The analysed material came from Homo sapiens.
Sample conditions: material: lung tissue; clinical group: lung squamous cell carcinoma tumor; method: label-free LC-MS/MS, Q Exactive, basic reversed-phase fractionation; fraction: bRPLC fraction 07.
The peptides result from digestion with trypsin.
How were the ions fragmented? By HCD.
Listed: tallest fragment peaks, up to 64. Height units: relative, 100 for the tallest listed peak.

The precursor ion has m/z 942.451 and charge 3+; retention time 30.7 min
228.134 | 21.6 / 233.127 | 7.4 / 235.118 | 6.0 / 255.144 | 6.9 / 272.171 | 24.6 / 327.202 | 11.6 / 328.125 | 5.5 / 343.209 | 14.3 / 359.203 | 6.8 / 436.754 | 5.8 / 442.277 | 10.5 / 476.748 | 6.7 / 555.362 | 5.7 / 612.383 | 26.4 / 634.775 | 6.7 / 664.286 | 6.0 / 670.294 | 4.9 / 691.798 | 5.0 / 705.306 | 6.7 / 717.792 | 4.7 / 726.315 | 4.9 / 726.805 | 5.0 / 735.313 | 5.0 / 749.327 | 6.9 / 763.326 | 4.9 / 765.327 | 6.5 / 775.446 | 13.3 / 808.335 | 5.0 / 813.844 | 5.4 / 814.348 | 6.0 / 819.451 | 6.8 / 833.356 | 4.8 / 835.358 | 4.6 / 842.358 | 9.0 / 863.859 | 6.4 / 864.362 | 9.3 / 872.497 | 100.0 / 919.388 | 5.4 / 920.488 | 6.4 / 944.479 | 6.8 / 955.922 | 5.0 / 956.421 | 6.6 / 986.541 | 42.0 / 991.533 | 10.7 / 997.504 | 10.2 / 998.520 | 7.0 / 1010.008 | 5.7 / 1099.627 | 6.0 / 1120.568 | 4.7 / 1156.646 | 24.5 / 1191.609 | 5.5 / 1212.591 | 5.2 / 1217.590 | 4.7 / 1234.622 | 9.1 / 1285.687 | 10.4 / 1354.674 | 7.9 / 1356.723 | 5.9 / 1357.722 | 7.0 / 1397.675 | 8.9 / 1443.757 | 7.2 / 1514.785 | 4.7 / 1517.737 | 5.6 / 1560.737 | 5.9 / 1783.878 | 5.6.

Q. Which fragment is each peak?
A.
228.134 → LN internal
235.118 → HP internal
255.144 → y2-NH3
272.171 → y2
328.125 → b4-H2O
343.209 → y3
436.754 → y8²⁺
442.277 → y4
555.362 → y5
612.383 → y6
691.798 → b15²⁺
726.315 → b16-H2O²⁺
726.805 → b16-NH3²⁺
735.313 → b16²⁺
775.446 → y7
808.335 → b9
835.358 → b18²⁺
863.859 → b19²⁺
864.362 → b19²⁺ isotope
872.497 → y8
986.541 → y9
1099.627 → y10
1156.646 → y11
1285.687 → y12
1356.723 → y13
1357.722 → y13 isotope
1443.757 → y14
1514.785 → y15
1783.878 → y18

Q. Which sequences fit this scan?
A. {"[Carbamyl]-TGSGGPGNHPHGPDASAEGLNPYGLVAPR": "99%"}

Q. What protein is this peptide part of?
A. Fermitin family homolog 3 (FERMT3, Q86UX7), residues 482 to 510.

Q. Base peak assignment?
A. That's y8 at m/z 872.497, in other words the last 8 residues (PYGLVAPR), charge 1+.

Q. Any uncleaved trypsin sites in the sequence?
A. Zero missed sites.

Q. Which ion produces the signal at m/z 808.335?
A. Assignment for m/z 808.335: b9, i.e. the first 9 residues (TGSGGPGNH), charge 1+.